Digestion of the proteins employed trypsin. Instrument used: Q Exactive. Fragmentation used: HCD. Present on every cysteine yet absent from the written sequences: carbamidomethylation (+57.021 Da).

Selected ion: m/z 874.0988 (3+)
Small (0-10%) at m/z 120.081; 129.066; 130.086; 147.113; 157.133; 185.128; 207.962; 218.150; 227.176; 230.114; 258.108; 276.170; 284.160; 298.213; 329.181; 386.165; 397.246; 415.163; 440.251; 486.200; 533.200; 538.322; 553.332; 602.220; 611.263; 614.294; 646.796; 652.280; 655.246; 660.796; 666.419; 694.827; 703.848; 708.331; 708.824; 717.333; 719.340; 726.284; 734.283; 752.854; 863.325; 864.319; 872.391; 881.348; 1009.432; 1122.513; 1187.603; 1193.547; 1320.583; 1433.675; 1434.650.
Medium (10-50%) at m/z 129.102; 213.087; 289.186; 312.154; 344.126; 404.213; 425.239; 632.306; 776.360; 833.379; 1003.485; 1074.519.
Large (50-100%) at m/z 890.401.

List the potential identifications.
{"GAEQM(ox)NSFKPDVIIALGGGSPMDAAK": "99%"}

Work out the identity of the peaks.
mz,ion
120.081,F immonium
129.066,b2
129.102,y1-H2O
130.086,y1-NH3
147.113,y1
157.133,internal-IA-CO
185.128,internal-IA
213.087,internal-PD
218.150,y2
227.176,internal-II
230.114,a3
258.108,b3
276.170,internal-FK
289.186,y3
298.213,internal-IIA
312.154,internal-PDV
344.126,internal-PMD
386.165,b4
404.213,y4
415.163,internal-PMDA
425.239,internal-PDVI
440.251,internal-KPDV
486.200,internal-PMDAA
533.200,b5
538.322,internal-PDVII
611.263,b11(2+)
614.294,y6-H2O
632.306,y6
652.280,b12-NH3(2+)
660.796,b12(2+)
708.331,b13-H2O(2+)
708.824,b13-NH3(2+)
717.333,b13(2+)
719.340,y7
734.283,b7
776.360,y8
833.379,y9
863.325,b8-H2O
864.319,b8-NH3
872.391,y10-H2O
881.348,b8
890.401,y10
1003.485,y11
1009.432,b9
1074.519,y12
1187.603,y13
1193.547,b24-NH3(2+)
1320.583,b12
1433.675,b13

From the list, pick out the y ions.
y1, y2, y3, y4, y6, y7, y8, y9, y10, y11, y12 and y13.

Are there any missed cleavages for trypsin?
No missed cleavages.

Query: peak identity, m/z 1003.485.
The ion at m/z 1003.485 is y11, corresponding to the last 11 residues (LGGGSPMDAAK), charge 1+.

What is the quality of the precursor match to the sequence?
The calculated m/z is 874.0964, so the error is +2.8 ppm.